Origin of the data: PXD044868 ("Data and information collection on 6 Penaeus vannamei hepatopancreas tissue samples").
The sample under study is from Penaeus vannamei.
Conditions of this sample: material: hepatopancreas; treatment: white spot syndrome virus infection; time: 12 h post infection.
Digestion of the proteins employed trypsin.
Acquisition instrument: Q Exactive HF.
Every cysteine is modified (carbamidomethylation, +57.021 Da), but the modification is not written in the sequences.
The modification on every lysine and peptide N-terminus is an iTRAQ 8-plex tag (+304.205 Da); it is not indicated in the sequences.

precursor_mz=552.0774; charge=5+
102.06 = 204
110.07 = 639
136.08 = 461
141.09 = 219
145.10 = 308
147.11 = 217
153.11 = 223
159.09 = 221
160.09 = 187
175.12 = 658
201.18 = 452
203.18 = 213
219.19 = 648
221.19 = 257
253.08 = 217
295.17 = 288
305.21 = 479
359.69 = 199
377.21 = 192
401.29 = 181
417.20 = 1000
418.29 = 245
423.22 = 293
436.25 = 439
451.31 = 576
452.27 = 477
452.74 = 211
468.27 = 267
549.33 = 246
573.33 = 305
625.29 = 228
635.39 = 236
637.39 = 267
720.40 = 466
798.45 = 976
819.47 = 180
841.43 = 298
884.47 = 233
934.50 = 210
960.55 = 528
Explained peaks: y1 +K = 451.31, y8^2+ = 625.29, y8^3+ = 417.20, b1 +M = 436.25, b2 +L = 549.33, b4 +YE = 841.43, internal PPLD = 423.22, immonium E = 102.06, immonium H = 110.07, immonium Y = 136.08, intact tag = 305.21
Candidates, best first:
1. MLYELPPLDMGSCDQHNK 90%
Modifications: only the fixed ones
Elemental formula: C105[13C]14H190N30[15N]2O36S3
Calculated monoisotopic mass: 2755.3593 Da
Mass error: -3.1 ppm
Intensity explained: 34%
Organism: Penaeus vannamei
Residues the ladder does not order: Y3-E4, L5-M10, G11-N17